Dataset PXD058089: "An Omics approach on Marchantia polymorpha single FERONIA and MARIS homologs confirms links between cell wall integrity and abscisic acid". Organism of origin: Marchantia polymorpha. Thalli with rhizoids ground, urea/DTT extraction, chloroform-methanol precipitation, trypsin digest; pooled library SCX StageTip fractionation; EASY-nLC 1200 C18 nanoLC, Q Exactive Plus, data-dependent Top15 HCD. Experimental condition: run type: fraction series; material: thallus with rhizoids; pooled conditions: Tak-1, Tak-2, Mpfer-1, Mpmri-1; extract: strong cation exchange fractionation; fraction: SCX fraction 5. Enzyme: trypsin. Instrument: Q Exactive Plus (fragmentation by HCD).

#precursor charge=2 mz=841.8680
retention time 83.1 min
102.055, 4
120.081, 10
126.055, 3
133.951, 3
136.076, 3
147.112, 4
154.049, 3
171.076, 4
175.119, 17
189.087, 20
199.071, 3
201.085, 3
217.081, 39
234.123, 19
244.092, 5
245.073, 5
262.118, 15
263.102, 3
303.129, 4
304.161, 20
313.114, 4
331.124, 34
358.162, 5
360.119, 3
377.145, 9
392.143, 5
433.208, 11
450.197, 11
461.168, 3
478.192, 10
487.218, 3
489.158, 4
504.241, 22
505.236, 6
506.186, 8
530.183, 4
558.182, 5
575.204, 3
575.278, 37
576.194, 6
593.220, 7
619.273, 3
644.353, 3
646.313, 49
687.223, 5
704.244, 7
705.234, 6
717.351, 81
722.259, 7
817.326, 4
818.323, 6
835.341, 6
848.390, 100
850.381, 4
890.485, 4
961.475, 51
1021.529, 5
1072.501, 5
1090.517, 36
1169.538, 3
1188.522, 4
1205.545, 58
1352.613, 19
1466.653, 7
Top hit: SENFDELMAAAAEER - secure, 99%
Error: -2.3 ppm
From protein: DNA/RNA-binding protein Alba-like domain-containing protein (AXG93_1660s1310, A0A176VSQ9)
Residues: 114-128
Observed mass: 1681.721 Da
Order not fixed by the main ion series: S1-E2
Peak annotations: y8 at 848.390, y7 at 717.351, y11 at 1205.545, y9 at 961.475, y6 at 646.313, b2 at 217.081, y5 at 575.278, y10 at 1090.517, b3 at 331.124, y4 at 504.241, a2 at 189.087, y2 at 304.161, y12 at 1352.613, int. NF-28 at 234.123, y1 at 175.119, int. NF at 262.118, y3 at 433.208, a4 at 450.197, imm. F at 120.081, b4 at 478.192, int. NFD at 377.145, int. ENFD at 506.186, b6-18 at 704.244, y13 at 1466.653, b5 at 593.220, b6 at 722.259, b5-17 at 576.194, b7 at 835.341, b6-17 at 705.234, b7-17 at 818.323, int. DEL at 358.162, y10-18 at 1072.501, int. FDE at 392.143, int. EN at 244.092, b3-18 at 313.114, imm. E at 102.055, b7-18 at 817.326, a3 at 303.129, y11-17 at 1188.522, b5-18 at 575.204, int. AE at 201.085, int. FD at 263.102, b2-18 at 199.071, y4-17 at 487.218, b4-17 at 461.168